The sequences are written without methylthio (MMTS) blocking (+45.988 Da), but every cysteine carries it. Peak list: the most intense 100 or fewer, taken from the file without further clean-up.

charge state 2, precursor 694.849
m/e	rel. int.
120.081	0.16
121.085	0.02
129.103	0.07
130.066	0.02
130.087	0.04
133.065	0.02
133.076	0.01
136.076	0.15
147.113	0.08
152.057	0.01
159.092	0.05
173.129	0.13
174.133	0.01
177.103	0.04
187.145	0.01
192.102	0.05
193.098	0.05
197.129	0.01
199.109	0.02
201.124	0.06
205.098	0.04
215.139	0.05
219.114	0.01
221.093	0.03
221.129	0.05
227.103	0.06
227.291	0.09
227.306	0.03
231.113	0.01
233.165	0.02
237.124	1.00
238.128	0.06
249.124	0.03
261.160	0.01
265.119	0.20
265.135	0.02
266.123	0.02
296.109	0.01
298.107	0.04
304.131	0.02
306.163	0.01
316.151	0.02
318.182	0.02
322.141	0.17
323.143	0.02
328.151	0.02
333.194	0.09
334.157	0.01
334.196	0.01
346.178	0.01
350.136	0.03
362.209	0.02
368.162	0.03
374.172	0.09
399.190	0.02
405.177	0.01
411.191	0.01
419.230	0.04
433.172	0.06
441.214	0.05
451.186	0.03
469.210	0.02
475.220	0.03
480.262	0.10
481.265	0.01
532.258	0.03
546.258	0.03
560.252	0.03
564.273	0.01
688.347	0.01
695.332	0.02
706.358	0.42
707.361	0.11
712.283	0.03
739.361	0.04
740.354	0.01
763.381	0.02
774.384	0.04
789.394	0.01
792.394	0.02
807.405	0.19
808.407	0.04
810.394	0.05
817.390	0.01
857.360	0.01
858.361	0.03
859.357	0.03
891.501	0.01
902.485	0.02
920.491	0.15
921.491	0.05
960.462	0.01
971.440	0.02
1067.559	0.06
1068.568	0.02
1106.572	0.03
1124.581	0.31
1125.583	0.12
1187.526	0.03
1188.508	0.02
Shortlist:
- TYGFLTPEFWK, 99%
Calculated mass: 1387.6812 Da | Explained intensity: 78% | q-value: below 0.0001
Peaks accounted for: 120.08 -> immonium F; 121.09 -> immonium F M+1; 129.10 -> y1-H2O; 130.09 -> y1-NH3; 136.08 -> immonium Y; 147.11 -> y1; 159.09 -> immonium W; 177.10 -> internal-GF-CO; 187.15 -> internal-LT-CO; 193.10 -> internal-YG-CO; 197.13 -> internal-LT-H2O; 199.11 -> internal-TP; 205.10 -> internal-GF; 215.14 -> internal-LT; 221.09 -> internal-YG; 227.10 -> internal-PE; 233.17 -> internal-FL-CO; 237.12 -> a2; 238.13 -> a2 M+1; 261.16 -> internal-FL; 265.12 -> b2; 266.12 -> b2 M+1; 304.13 -> b3-H2O; 306.16 -> internal-FW-CO; 318.18 -> internal-GFL; 322.14 -> b3; 323.14 -> b3 M+1; 328.15 -> internal-TPE; 333.19 -> y2; 334.16 -> internal-FW; 334.20 -> y2 M+1; 362.21 -> internal-FLT; 368.16 -> internal-YGF; 374.17 -> internal-PEF; 419.23 -> internal-GFLT; 441.21 -> a4; 469.21 -> b4; 475.22 -> internal-TPEF; 480.26 -> y3; 481.27 -> y3 M+1; 560.25 -> internal-PEFW; 688.35 -> y5-H2O; 706.36 -> y5; 707.36 -> y5 M+1; 789.39 -> y6-H2O; 807.41 -> y6; 808.41 -> y6 M+1; 902.49 -> y7-H2O; 920.49 -> y7; 921.49 -> y7 M+1; 1067.56 -> y8; 1068.57 -> y8 M+1; 1106.57 -> y9-H2O; 1124.58 -> y9; 1125.58 -> y9 M+1

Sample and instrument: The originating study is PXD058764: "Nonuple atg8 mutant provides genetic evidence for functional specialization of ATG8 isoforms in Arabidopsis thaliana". The sample originates from Arabidopsis thaliana. Sample conditions: strain: Col-0; material: seedlings, 7-day-old; extract: streptavidin pull-down of biotinylated proteins, on-bead trypsin digest. The protease here was trypsin. Acquisition details: instrument Orbitrap Exploris 480, fragmentation HCD.